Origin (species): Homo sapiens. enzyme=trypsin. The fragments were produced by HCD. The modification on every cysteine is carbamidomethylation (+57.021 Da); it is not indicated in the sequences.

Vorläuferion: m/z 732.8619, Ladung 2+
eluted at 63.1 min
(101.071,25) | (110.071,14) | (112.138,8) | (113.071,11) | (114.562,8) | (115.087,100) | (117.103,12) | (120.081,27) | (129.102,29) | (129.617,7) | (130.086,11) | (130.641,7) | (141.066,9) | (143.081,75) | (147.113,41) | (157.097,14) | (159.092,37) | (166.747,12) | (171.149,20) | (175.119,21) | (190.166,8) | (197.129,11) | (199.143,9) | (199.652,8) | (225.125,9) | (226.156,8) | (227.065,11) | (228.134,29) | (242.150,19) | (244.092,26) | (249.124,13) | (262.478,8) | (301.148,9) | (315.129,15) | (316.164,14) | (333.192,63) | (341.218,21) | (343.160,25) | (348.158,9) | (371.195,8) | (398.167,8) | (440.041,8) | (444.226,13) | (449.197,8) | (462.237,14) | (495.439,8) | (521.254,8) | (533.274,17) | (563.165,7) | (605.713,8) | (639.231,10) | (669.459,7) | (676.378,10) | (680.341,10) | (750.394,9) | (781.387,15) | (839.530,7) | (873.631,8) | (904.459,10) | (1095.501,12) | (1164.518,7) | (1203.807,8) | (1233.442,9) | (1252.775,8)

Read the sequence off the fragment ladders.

The precursor m/z of 732.8619 at charge 2+ translates to a neutral mass of 1463.709 Da.

Series: y; read from: C-terminus; start: water plus a proton (19.018):
y1 147.113: +128.095 = K
y2 333.192: +186.079 = W
y3 462.237: +129.045 = E
y4 533.274: +71.037 = A
y5 680.341: +147.067 = F
y6 781.387: +101.046 = T
y ion 1095.501: +314.114 = a gap (residues unknown)
Mass difference, last y ion to MH+: 369.22 = a gap (residues unknown)

b series, read from the N-terminus, starting from a proton (1.007):
b ion 143.081: +142.074 = maybe A + A
b ion 242.150: +99.069 = V

Across the two ladders, b 242.150 to the complement of y 1095.501: 128.07 = Q

Result: <142.074>VQ<314.114>TFAEWK, incomplete where a mass is shown.

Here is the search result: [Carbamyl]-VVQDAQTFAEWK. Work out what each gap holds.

142.074 Da is [Carbamyl]-V, whose residues add up to 142.074.
314.114 Da is DAQ, whose residues add up to 314.123.
Total: 1463.704 Da calculated, 1463.709 Da from the precursor.

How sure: high
Ion assignments: 147.113 -> y1, 333.192 -> y2, 462.237 -> y3, 533.274 -> y4, 680.341 -> y5, 781.387 -> y6, 1095.501 -> y9, 143.081 -> b1, 242.150 -> b2, 129.102 -> y1-H2O, 130.086 -> y1-NH3, 316.164 -> y2-NH3, 444.226 -> y3-H2O, 115.087 -> a1, 228.134 -> internal VQ, 244.092 -> internal QD, 249.124 -> internal TF, 301.148 -> internal AQT, 315.129 -> internal QDA, 343.160 -> internal VQD, 348.158 -> internal FAE, 101.071 -> imm. Q, 120.081 -> imm. F, 159.092 -> imm. W